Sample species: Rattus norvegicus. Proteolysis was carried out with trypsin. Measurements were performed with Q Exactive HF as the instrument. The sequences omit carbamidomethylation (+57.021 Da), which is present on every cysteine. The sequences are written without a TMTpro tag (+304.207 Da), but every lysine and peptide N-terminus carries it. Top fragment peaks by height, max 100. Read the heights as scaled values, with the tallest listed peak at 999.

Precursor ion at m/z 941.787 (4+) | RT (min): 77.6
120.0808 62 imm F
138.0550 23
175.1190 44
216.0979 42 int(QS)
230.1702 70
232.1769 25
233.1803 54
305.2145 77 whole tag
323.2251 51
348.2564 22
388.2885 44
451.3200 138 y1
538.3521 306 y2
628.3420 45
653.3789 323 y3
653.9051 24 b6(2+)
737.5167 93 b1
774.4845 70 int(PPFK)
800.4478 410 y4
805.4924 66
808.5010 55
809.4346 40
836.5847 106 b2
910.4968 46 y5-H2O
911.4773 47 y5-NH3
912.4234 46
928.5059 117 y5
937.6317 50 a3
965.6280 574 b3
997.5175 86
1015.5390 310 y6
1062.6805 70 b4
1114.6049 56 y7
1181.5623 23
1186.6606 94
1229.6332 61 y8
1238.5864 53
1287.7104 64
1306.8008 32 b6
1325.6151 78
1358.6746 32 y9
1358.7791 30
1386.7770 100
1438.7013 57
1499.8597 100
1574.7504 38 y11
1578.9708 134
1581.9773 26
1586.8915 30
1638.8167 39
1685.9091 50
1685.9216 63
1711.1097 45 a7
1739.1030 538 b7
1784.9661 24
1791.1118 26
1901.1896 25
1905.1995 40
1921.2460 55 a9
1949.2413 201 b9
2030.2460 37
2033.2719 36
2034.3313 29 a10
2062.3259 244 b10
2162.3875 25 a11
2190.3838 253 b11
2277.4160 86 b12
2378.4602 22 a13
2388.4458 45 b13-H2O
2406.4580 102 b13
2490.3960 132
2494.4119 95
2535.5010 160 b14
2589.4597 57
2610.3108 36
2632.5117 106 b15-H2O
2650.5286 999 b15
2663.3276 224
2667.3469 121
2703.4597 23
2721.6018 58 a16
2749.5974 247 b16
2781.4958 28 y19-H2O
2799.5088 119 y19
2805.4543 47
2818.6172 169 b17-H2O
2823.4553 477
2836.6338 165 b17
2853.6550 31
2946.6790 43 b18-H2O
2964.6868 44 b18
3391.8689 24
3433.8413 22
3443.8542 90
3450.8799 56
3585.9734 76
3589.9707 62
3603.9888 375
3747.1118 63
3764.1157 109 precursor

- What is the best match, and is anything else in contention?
  KVEPPFKPLLQSEEDVSQFDSK
Match confidence: very high, 99%

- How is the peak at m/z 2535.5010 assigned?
  m/z 2535.5010 is b14: the first 14 residues (KVEPPFKPLLQSEE), charge 1+.